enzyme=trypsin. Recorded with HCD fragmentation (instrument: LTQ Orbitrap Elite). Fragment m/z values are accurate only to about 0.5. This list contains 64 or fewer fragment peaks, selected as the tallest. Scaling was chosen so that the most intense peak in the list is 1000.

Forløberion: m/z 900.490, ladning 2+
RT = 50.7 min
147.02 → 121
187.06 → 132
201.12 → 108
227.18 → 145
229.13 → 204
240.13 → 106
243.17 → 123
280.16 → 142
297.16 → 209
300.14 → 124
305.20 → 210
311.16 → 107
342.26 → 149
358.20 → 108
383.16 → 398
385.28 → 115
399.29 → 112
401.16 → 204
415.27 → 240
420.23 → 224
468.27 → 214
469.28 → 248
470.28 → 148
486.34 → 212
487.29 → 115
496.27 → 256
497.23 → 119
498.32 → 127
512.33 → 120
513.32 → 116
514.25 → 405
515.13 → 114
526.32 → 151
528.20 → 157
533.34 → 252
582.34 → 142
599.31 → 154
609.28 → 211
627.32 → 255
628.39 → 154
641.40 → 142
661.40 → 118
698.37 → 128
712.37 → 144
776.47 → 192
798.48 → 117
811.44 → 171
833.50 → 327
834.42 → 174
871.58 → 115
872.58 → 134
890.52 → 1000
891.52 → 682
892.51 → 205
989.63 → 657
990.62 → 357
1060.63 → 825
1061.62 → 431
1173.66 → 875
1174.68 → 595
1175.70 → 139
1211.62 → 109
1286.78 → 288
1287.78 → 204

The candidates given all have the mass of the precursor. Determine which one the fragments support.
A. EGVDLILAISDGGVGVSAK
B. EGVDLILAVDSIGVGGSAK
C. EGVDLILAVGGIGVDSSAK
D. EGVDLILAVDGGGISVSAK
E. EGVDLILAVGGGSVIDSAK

The answer is E.

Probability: 0.99
Labelled peaks:
m/z 147.02: y1
m/z 187.06: b2
m/z 201.12: y2-NH3
m/z 305.20: y3
m/z 383.16: b4-H2O
m/z 401.16: b4
m/z 420.23: y4
m/z 486.34: a5
m/z 496.27: b5-H2O
m/z 514.25: b5
m/z 515.13: b5 13C
m/z 533.34: y5
m/z 599.31: a6
m/z 609.28: b6-H2O
m/z 627.32: b6
m/z 712.37: a7
m/z 776.47: y8
m/z 811.44: b8
m/z 833.50: y9
m/z 834.42: y9 13C
m/z 890.52: y10
m/z 989.63: y11
m/z 990.62: y11 13C
m/z 1060.63: y12
m/z 1061.62: y12 13C
m/z 1173.66: y13
m/z 1174.68: y13 13C
m/z 1286.78: y14
m/z 1287.78: y14 13C